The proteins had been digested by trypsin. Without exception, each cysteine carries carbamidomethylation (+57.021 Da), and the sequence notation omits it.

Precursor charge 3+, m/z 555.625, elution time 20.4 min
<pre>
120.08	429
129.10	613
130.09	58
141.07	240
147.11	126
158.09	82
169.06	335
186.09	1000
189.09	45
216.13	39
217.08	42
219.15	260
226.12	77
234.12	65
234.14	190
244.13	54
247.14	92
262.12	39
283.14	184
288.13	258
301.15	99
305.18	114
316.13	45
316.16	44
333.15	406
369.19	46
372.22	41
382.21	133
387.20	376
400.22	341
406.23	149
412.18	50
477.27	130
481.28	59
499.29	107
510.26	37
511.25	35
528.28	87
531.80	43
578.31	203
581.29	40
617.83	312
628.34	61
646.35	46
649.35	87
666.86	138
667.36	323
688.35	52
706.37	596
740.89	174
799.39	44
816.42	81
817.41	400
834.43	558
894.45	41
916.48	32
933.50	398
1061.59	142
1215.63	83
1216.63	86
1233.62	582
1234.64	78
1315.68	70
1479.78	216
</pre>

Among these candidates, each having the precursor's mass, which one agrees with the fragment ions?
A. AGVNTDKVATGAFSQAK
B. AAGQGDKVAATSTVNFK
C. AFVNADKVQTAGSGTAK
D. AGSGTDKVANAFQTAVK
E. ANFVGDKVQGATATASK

The answer is E, ANFVGDKVQGATATASK. b and y ions matched in the spectrum: 1 for A, 1 for B, 2 for C, 2 for D and 15 for E.

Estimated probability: 0.99
What each peak is:
mz,ion
147.11,y1+
234.14,y2+
305.18,y3+
406.23,y4+
477.27,y5+
578.31,y6+
649.35,y7+
706.37,y8+
834.43,y9+
933.50,y10+
1061.59,y11+
666.86,y14++
1479.78,y15+
186.09,b2+
333.15,b3+
129.10,y1-H2O+
130.09,y1-NH3+
216.13,y2-H2O+
816.42,y9-H2O+
817.41,y9-NH3+
916.48,y10-NH3+
1215.63,y13-H2O+
1315.68,y14-NH3+
169.06,b2-NH3+
316.13,b3-NH3+
158.09,a2+
219.15,int. FV-CO
234.12,int. NF-CO
244.13,int. DK
247.14,int. FV
262.12,int. NF
301.15,int. GDK
400.22,int. VGDK
120.08,imm(F)
1216.63,y13-H2O+ iso1